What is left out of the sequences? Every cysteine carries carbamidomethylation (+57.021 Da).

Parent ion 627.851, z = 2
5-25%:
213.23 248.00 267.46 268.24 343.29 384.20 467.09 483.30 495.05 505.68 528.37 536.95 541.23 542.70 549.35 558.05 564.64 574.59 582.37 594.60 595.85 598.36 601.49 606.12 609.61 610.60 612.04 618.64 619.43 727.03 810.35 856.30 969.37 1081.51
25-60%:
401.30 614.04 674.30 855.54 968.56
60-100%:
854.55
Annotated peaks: 343.29 y3 | 528.37 y5 | 854.55 y8 | 968.56 y9 | 401.30 b4 | 384.20 b4-NH3 | 598.36 a6 | 855.54 y8 isotope | 969.37 y9 isotope
Interpretation: TGKNPQTGQPVK
ID confidence: 0.90
Modified residues: none; Cleavages seen: 4 of 11; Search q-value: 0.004; Order taken from the database: T1-K3, P5-T7, G8-Q9, P10-K12

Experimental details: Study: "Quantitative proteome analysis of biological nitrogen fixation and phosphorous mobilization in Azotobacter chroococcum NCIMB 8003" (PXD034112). Experimental condition: organism: Azotobacter chroococcum; strain: NCIMB 8003; material: cells. The proteins had been digested by trypsin. Note that the data were acquired on Orbitrap Fusion with CID fragmentation. Low-resolution MS/MS; allow 0.5 m/z on fragment masses.